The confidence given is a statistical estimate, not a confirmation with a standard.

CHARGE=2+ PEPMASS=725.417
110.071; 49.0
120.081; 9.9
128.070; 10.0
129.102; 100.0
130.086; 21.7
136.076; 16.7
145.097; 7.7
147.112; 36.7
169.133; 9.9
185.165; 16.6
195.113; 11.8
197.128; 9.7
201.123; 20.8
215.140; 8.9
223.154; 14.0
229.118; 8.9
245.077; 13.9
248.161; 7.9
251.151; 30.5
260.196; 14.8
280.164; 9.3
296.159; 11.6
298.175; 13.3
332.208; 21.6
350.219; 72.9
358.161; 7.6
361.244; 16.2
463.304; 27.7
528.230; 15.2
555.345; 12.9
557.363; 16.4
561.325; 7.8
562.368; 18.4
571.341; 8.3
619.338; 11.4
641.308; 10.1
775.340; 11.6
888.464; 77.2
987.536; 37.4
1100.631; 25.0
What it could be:
1. VIHLVPTEEALTK (confidence 0.99)
Modifications: none
Monoisotopic mass: 1448.8239 Da
Bond coverage: 8 of 12
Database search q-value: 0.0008
From protein: Transcriptional regulator, MarR family (HMP0721_2230, E6MJP5)
Protein's organism: Pseudoramibacter alactolyticus
Observed mass: 1448.819 Da
Residues whose order the peaks leave open: V1-I2, P6-E8, E9-A10
Peak annotations: 147.112 is y1 | 248.161 is y2 | 361.244 is y3 | 561.325 is y5 | 888.464 is y8 | 987.536 is y9 | 1100.631 is y10 | 619.338 is y11++ | 350.219 is b3 | 463.304 is b4 | 562.368 is b5 | 129.102 is y1-H2O | 130.086 is y1-NH3 | 332.208 is b3-H2O | 185.165 is a2 | 169.133 is int(VP-CO) | 197.128 is int(VP) | 215.140 is int(LT) | 223.154 is int(IH-CO) | 251.151 is int(IH) | 280.164 is int(VPT-H2O) | 298.175 is int(VPT) | 528.230 is int(PTEEA) | 110.071 is Imm-H

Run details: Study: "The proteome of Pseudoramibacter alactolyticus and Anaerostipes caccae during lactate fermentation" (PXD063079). Organisms in this study: Anaerostipes caccae and Pseudoramibacter alactolyticus. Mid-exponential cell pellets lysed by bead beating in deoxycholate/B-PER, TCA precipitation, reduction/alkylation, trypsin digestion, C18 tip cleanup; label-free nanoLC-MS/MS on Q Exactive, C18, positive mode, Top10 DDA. The proteins were cleaved with trypsin. MS2 spectra: HCD, acquired on Q Exactive.